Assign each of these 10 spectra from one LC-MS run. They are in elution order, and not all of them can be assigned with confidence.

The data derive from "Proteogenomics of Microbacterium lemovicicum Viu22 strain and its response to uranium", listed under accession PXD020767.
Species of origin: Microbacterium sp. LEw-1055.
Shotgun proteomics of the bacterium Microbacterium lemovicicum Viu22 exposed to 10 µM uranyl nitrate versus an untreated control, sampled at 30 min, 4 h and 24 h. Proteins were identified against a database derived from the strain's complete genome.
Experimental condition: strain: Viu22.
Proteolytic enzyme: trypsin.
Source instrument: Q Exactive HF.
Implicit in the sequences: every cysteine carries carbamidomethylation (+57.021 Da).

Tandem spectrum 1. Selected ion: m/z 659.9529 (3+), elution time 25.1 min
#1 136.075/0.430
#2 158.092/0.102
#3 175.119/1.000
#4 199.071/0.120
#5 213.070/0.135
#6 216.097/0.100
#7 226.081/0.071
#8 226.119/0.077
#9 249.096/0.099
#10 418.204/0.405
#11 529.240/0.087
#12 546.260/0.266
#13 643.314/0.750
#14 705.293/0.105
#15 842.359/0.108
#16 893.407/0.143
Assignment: NEHNDRFGDYSPQGADR [strong]
Chemical formula: C81H116N28O31
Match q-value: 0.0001
Ions assigned: y1 = 175.119, y6 = 643.314, immonium Y = 136.075, y4 = 418.204, y5 = 546.260, y8 = 893.407, y1-NH3 = 158.092, a2 = 216.097, y5-NH3 = 529.240, int. PQ = 226.119, b2-H2O = 226.081

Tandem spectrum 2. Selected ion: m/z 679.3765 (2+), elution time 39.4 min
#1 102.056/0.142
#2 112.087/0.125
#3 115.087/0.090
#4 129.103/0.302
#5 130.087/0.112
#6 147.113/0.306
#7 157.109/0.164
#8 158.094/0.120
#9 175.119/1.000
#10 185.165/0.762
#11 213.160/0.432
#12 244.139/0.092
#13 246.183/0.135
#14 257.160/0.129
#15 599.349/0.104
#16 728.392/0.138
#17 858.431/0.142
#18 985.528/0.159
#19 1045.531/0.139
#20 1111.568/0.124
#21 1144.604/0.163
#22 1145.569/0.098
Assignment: RSELLEEQVVR [strong]
Chemical formula: C57H100N18O20
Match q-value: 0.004
Ions assigned: y1 = 175.119, y1-H2O = 157.109, immonium E = 102.056, b6 = 728.392, y2-NH3 = 257.160, immonium R-NH3 = 112.087, y1-NH3 = 158.094, b5 = 599.349, b2 = 244.139

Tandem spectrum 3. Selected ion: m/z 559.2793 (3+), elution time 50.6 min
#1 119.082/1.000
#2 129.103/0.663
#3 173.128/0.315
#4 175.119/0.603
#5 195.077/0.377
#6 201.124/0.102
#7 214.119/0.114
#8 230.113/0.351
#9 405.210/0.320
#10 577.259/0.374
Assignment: TQSIVDRLADGDTER [strong]
Chemical formula: C67H114N22O28
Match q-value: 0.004
Ions assigned: y1 = 175.119, y5 = 577.259, b2 = 230.113, y3 = 405.210

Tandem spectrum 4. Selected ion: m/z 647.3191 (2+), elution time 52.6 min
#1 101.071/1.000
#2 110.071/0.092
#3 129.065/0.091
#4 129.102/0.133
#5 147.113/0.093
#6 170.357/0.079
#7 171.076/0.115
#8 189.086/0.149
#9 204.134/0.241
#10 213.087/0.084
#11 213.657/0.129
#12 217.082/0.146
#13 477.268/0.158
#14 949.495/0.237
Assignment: TDQPDLFTTAGK [strong]
Chemical formula: C56H88N14O21
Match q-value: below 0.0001
Ions assigned: immonium Q = 101.071, y2 = 204.134, y9 = 949.495, y5 = 477.268, a2 = 189.086, b2 = 217.082, y1-H2O = 129.102, y1 = 147.113

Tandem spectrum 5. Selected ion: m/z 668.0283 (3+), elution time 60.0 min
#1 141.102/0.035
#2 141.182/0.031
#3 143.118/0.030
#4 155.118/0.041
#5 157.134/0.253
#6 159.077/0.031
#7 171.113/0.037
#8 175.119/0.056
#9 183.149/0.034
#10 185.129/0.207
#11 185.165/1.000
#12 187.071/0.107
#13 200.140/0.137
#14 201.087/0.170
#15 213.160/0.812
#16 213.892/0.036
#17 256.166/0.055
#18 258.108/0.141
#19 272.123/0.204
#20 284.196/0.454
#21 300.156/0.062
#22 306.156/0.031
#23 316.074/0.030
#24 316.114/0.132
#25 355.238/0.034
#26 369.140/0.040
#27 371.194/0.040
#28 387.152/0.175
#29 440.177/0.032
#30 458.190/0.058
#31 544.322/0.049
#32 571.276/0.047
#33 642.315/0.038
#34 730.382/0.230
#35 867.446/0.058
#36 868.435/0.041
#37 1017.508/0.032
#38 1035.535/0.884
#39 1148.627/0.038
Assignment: IVALADAEALPAHGEAVQAR [strong]
Chemical formula: C87H144N26O28
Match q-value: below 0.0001
Ions assigned: a2 = 185.165, y10 = 1035.535, b2 = 213.160, b3 = 284.196, int. AL-CO = 157.134, y7 = 730.382, int. AL = 185.129, int. AEA = 272.123, int. ADAE = 387.152, int. AE = 201.087, int. ADA = 258.108, int. DAE = 316.114, int. AD = 187.071, int. LAD = 300.156, y8 = 867.446, y1 = 175.119, int. ALA = 256.166, y5 = 544.322, int. ALAD = 371.194, y11 = 1148.627, int. VA = 171.113, int. PAH = 306.156, int. AD-CO = 159.077, int. VA-CO = 143.118

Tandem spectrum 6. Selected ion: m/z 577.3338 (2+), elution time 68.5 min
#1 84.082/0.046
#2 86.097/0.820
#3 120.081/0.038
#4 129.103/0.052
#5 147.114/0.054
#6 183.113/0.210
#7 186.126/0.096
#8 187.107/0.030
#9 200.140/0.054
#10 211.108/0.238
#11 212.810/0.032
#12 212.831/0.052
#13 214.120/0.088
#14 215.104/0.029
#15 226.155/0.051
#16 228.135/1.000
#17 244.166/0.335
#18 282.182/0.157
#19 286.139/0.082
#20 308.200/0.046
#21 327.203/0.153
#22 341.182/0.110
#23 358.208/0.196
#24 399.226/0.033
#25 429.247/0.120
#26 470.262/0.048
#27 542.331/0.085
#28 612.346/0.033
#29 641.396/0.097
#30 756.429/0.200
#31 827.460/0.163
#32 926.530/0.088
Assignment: LNVADVLANPK [very strong]
Chemical formula: C51H88N14O16
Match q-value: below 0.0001
Ions assigned: b2 = 228.135, immonium L/I = 86.097, y2 = 244.166, b2-NH3 = 211.108, y7 = 756.429, y3 = 358.208, y8 = 827.460, b3 = 327.203, y4 = 429.247, y3-NH3 = 341.182, y6 = 641.396, int. NV-CO = 186.126, y9 = 926.530, int. NV = 214.120, y5 = 542.331, int. VAD = 286.139, a2 = 200.140, y1 = 147.114, y1-H2O = 129.103, y2-H2O = 226.155, immonium K-NH3 = 84.082, b6 = 612.346, int. ADVL = 399.226, int. DV-CO = 187.107, int. DV = 215.104

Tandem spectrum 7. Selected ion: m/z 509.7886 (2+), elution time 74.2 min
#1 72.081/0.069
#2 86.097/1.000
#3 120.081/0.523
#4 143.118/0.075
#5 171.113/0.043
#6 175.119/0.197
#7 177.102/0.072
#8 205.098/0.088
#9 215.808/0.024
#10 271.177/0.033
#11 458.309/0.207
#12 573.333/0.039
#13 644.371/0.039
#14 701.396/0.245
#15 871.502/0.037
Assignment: FGIGADGILR [weak]; FGIGADGLLR [weak]
Mass alone cannot separate the I and L versions.
Ions assigned, assuming the first: immonium L/I = 86.097, immonium F = 120.081, y7 = 701.396, y4 = 458.309, y1 = 175.119, b2 = 205.098, int. GI-CO = 143.118, a2 = 177.102, int. GI = 171.113, y6 = 644.371, y5 = 573.333, y9 = 871.502, y2-NH3 = 271.177

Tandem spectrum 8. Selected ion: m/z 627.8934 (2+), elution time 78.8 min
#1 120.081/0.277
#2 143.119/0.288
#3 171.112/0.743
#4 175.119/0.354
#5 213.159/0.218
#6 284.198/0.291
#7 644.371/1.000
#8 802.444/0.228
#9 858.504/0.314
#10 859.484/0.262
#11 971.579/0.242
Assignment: VAILTLPTTVAR [strong]
Chemical formula: C57H103N15O16
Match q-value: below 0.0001
Ions assigned: y6 = 644.371, b2 = 171.112, y1 = 175.119, y8 = 858.504, b3 = 284.198, a2 = 143.119, y9 = 971.579

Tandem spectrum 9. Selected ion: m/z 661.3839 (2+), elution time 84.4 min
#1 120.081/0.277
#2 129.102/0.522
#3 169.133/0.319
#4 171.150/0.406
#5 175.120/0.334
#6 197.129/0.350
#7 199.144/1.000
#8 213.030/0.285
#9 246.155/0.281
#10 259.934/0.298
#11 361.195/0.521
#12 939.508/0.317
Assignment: VVIAPVVPADWR [strong]
Chemical formula: C63H100N16O15
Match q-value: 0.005
Ions assigned: b2 = 199.144, y2 = 361.195, a2 = 171.150, int. PV = 197.129, y1 = 175.120, int. PV-CO = 169.133, y8 = 939.508

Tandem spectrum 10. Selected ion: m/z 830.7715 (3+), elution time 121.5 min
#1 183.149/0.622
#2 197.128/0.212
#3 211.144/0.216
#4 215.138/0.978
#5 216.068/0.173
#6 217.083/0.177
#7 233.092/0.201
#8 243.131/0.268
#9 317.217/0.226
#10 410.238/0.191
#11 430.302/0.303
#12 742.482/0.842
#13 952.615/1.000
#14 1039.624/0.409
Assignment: EIATGSDLDVYSEASPLGAAILGLK [weak]
Ions assigned: y10 = 952.615, a2 = 215.138, y8 = 742.482, int. PL-CO = 183.149, y4 = 430.302, b2 = 243.131, y3 = 317.217, int. PL = 211.144, int. PLGAA = 410.238, int. SE = 217.083